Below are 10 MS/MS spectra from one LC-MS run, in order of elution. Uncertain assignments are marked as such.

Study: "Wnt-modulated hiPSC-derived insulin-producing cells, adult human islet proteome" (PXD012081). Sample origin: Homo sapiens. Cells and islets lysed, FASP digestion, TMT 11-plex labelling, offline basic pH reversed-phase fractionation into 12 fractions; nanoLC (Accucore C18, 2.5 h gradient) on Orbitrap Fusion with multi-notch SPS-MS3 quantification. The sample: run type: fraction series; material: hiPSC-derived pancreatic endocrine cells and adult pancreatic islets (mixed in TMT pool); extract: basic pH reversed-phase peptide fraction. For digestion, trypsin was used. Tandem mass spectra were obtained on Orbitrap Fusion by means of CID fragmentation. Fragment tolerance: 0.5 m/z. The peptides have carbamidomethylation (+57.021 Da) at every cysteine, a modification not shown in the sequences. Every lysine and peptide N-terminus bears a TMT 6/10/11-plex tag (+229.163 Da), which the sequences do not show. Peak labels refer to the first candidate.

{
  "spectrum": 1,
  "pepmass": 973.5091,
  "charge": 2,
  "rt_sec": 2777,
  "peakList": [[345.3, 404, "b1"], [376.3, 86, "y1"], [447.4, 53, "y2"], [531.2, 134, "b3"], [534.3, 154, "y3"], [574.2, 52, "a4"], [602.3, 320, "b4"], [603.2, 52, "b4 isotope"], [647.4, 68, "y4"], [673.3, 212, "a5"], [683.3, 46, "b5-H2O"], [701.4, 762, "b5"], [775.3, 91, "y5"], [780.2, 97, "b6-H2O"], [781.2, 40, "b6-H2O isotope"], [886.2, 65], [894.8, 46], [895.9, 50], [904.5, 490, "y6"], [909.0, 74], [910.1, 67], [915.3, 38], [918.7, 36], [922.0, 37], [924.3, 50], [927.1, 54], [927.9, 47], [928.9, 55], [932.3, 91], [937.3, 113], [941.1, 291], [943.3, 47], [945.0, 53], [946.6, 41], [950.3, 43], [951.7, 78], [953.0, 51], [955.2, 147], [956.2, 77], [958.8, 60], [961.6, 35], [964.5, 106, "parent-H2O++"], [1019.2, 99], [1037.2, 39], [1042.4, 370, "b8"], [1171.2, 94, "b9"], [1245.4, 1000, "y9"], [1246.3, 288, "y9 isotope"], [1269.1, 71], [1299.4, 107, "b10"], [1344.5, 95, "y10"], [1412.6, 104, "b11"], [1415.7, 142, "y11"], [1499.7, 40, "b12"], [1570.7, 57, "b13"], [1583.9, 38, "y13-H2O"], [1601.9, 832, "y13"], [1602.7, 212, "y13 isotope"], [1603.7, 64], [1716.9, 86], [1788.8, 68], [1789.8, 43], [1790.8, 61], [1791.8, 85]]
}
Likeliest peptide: N(+0.98)GEAVPEDEQISAK [98%]
Calculated mass: 1945.0046 Da
Precursor error: -0.5 ppm
Bond coverage: 10 of 13
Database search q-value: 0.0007
Protein match: Kinesin heavy chain isoform 5C (KIF5C, O60282)

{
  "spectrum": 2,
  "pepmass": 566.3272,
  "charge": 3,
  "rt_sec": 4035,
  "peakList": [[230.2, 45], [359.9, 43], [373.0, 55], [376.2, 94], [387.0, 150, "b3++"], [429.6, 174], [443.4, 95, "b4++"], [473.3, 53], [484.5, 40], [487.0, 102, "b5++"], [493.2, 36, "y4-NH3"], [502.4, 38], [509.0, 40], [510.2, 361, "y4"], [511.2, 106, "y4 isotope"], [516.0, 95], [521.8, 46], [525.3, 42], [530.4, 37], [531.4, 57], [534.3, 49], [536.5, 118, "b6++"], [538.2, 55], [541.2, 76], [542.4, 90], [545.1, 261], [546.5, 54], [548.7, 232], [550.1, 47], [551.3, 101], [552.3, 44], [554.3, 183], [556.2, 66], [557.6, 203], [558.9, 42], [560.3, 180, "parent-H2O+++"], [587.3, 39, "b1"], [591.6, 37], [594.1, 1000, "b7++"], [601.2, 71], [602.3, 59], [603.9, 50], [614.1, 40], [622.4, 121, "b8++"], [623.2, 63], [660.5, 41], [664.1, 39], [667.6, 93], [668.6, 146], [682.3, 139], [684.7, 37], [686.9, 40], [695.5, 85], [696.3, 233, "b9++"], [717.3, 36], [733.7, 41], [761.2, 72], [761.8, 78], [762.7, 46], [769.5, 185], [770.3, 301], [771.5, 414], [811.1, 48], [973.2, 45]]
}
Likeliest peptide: KGQISVDGFMR isolated at M+1 [99%]
Calculated mass: 1694.9544 Da
Bond coverage: 8 of 10
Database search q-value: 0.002
Protein match: 1-phosphatidylinositol 4,5-bisphosphate phosphodiesterase beta-1 (PLCB1, Q9NQ66)

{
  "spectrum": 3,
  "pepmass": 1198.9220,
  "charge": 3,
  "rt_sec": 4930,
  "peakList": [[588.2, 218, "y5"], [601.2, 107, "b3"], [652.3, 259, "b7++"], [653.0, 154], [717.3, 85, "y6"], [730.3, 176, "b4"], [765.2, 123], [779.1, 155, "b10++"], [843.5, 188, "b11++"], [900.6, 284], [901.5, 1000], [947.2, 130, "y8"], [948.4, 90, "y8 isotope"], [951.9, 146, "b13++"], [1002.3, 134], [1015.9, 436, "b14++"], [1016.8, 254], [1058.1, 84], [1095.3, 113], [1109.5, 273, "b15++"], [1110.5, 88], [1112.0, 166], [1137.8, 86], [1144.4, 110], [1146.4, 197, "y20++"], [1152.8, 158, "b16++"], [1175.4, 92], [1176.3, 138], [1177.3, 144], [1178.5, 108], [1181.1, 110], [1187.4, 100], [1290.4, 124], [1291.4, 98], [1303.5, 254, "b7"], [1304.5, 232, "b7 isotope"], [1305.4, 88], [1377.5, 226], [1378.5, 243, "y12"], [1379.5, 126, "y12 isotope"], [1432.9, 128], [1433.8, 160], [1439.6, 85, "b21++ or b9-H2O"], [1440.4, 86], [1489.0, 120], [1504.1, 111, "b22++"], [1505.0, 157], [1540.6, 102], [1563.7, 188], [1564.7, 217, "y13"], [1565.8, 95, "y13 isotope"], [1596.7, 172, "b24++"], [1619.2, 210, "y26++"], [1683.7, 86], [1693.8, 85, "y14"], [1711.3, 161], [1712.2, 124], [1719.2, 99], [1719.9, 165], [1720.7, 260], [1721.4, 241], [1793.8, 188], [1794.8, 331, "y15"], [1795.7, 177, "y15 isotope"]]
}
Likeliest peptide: EIEESKEPGVEDTEWSN(+0.98)TQTEEAIQTR [55%]; or EIEESKEPGVEDTEWSNTQTEEAIQTR isolated at M+1 [15%]; or EIEESKEPGVEDTEWSNTQ(+0.98)TEEAIQTR [15%]
Protein match: Serine/threonine-protein kinase VRK1 (VRK1, Q99986)

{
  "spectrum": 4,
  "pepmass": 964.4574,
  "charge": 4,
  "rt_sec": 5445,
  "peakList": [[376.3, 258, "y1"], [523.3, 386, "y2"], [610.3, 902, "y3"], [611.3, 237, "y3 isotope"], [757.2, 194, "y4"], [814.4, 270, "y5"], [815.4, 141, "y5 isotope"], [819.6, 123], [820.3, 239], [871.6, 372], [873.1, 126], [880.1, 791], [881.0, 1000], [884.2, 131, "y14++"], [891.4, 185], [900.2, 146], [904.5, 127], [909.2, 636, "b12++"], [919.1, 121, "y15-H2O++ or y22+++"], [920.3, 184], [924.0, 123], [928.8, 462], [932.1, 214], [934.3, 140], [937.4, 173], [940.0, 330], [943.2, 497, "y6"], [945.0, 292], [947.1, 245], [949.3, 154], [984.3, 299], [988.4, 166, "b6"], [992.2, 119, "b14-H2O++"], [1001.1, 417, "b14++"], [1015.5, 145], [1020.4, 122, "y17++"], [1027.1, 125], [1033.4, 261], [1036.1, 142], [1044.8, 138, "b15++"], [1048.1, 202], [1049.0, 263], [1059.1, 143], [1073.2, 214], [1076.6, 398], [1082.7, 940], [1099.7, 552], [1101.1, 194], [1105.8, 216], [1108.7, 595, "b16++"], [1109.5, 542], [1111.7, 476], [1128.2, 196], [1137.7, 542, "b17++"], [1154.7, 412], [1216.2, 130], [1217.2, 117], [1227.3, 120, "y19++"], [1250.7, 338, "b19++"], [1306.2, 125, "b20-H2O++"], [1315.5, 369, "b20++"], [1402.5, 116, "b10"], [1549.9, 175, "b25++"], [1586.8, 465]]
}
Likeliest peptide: QEEEQDLDGEKGPSSEGPEEED(-18.01)GEGFSFK [45%]; or QEEEQDLDGEKGPSSEGPEE(-18.01)EDGEGFSFK [15%]; or QEEEQDLDGEKGPSSEGPEEE(-18.01)DGEGFSFK [10%]; or QEEEQDLDGEKGPSSEGPEEEDGE(-18.01)GFSFK [5%]

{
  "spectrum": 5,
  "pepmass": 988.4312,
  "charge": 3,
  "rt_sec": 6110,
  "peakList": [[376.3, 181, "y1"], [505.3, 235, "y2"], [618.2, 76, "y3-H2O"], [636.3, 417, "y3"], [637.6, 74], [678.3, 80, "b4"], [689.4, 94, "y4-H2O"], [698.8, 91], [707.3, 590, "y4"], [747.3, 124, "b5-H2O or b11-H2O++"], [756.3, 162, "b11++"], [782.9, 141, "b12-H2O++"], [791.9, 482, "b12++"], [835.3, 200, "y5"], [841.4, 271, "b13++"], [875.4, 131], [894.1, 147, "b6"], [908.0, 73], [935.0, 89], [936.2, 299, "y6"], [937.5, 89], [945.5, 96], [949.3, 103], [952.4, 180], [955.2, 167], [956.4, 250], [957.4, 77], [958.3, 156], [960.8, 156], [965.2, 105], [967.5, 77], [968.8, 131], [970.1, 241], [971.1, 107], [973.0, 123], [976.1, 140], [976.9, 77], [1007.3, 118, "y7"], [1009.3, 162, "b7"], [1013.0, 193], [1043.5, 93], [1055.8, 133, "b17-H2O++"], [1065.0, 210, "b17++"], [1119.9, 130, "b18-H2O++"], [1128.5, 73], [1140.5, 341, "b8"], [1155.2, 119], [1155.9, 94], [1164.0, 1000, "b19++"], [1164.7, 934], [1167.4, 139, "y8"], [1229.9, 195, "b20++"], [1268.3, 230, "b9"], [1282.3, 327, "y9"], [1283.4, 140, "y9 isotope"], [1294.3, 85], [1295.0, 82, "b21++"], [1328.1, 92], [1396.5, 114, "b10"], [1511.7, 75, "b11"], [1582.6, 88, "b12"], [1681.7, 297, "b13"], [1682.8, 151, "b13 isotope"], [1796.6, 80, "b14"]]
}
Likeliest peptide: N(+0.98)ADM(+15.99)SEDMQQDAVDCATQAMEK [95%]
Calculated mass: 2962.2706 Da
Precursor error: +0.4 ppm
Bond coverage: 17 of 21
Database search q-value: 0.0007
Protein match: Dynein light chain 2, cytoplasmic (DYNLL2, Q96FJ2)

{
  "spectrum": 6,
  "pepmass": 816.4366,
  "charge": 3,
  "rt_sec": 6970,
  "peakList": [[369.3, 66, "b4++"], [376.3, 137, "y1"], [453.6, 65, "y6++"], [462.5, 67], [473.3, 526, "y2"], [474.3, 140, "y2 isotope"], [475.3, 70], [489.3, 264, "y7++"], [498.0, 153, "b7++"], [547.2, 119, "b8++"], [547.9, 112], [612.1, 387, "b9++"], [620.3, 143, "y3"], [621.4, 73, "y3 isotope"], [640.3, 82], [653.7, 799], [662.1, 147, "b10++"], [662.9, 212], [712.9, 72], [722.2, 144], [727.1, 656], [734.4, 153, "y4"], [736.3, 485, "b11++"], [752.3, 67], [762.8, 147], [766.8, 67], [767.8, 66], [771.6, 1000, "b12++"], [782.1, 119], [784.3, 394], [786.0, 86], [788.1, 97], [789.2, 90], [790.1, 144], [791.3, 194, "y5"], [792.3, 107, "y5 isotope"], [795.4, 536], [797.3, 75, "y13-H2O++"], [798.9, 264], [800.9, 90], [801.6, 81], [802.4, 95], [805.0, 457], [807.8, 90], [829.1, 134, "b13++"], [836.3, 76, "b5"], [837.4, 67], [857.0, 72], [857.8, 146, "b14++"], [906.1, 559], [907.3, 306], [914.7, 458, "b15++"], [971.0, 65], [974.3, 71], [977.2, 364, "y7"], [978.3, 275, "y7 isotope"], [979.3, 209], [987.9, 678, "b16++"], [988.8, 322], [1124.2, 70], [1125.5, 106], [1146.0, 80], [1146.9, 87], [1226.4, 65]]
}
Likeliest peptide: EQLHVSAVETFAN(+0.98)GNFPK [98%]
Calculated mass: 2446.2898 Da
Precursor error: -0.8 ppm
Bond coverage: 13 of 17
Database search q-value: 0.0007
Protein match: Tetratricopeptide repeat protein 38 (TTC38, Q5R3I4)

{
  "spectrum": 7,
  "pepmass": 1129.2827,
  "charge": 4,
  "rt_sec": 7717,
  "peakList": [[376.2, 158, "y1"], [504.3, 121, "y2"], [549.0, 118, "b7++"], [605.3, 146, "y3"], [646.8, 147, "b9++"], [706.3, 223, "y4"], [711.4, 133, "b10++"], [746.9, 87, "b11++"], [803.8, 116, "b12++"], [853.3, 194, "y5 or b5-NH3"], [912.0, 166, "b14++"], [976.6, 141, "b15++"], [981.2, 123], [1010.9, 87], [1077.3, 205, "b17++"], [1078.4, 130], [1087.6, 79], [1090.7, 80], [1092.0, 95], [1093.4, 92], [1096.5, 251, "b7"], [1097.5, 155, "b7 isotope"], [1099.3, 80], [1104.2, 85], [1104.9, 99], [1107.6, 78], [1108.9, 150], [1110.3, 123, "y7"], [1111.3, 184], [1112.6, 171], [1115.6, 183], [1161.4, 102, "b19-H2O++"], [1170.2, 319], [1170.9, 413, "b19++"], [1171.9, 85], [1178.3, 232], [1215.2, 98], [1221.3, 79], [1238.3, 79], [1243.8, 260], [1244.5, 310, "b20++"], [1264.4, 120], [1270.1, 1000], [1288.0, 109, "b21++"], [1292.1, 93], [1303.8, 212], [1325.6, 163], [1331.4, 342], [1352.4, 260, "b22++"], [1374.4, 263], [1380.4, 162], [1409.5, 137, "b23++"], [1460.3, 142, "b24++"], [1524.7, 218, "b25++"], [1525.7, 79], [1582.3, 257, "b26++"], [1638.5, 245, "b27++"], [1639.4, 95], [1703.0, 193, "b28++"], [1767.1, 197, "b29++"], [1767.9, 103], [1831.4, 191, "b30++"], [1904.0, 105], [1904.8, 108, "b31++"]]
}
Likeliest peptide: EREPEPEPVEANSEESDSVFSEN(+0.98)TEDLQEQFTTQK [25%]; or EREPEPEPVEAN(+0.98)SEESDSVFSENTEDLQEQFTTQK [15%]

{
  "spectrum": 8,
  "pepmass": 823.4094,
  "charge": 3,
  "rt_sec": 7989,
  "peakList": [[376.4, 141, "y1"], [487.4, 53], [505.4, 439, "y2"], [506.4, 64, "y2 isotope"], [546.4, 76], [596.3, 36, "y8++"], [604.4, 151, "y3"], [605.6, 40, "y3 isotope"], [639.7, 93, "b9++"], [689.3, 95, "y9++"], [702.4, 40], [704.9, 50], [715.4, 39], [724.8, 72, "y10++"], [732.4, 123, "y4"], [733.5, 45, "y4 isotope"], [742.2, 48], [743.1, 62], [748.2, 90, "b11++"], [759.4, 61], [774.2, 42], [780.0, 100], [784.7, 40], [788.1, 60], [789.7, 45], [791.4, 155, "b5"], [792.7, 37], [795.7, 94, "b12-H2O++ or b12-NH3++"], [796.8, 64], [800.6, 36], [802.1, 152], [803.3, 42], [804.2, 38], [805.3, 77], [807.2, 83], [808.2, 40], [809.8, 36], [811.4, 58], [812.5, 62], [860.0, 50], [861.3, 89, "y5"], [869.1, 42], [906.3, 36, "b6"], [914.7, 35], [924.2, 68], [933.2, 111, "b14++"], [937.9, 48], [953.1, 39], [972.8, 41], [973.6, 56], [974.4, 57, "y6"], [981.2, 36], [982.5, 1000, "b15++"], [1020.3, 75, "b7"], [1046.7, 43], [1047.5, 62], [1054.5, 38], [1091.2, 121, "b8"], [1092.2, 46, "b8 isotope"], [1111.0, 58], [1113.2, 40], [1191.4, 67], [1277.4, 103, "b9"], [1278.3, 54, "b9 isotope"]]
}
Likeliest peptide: M(+15.99)VSDIN(+0.98)NAWGCLEQVEK [65%]; or M(+15.99)VSDINN(+0.98)AWGCLEQVEK [30%]
Protein match: Alpha-actinin-1 (ACTN1, P12814)

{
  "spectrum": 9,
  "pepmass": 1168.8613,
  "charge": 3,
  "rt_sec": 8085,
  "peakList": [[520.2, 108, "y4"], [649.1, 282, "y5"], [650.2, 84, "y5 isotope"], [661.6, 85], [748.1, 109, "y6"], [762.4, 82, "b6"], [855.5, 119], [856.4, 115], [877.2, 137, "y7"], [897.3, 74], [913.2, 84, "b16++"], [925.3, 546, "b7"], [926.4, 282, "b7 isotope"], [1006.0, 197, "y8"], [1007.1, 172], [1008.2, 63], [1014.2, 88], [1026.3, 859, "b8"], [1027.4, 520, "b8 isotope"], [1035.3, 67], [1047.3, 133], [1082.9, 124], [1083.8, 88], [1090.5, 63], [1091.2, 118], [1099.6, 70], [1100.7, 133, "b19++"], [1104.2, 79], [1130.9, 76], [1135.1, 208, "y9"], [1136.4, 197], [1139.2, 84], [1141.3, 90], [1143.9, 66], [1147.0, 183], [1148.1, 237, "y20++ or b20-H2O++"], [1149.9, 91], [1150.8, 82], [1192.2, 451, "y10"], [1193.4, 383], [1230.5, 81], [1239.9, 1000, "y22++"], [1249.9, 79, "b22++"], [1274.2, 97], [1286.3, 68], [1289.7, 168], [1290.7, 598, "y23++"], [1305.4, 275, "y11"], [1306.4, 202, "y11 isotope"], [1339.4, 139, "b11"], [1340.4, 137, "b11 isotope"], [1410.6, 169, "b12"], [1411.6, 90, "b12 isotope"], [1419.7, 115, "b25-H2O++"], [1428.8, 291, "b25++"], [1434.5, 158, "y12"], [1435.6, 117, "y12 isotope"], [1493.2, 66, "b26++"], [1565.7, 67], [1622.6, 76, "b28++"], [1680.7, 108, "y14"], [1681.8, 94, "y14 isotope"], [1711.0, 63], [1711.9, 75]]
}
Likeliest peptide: SISGSTYTPSEAGN(+0.98)ELDMELGEEEVEEESR [55%]; or SISGSTYTPSEAGNELDMELGEEEVEEESR isolated at M+1 [10%]

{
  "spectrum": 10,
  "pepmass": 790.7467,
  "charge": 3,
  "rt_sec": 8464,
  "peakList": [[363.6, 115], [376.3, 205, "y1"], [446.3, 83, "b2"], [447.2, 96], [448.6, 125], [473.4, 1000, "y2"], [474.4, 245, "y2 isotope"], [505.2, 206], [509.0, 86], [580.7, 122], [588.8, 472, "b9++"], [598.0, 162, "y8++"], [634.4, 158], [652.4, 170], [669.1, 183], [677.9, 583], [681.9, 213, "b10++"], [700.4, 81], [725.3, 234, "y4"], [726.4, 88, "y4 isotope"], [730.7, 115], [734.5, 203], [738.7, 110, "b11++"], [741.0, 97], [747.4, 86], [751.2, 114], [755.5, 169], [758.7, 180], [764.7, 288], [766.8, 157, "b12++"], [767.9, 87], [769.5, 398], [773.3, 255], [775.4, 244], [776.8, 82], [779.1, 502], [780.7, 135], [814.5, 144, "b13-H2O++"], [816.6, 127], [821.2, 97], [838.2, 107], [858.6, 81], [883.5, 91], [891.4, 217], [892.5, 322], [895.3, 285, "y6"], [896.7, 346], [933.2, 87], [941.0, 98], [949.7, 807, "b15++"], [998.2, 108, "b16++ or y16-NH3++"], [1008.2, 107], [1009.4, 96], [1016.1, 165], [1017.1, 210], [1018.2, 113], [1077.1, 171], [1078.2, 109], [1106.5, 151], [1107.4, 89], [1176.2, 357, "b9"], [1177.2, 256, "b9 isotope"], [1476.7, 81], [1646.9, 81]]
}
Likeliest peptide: ESGTD(-18.01)DFNVWIGLHDPK [30%]; or ESGTDD(-18.01)FNVWIGLHDPK [30%]; or ESGT(-18.01)DDFNVWIGLHDPK [20%]; or ES(-18.01)GTDDFNVWIGLHDPK [5%]
Protein match: Lithostathine-1-alpha (REG1A, P05451)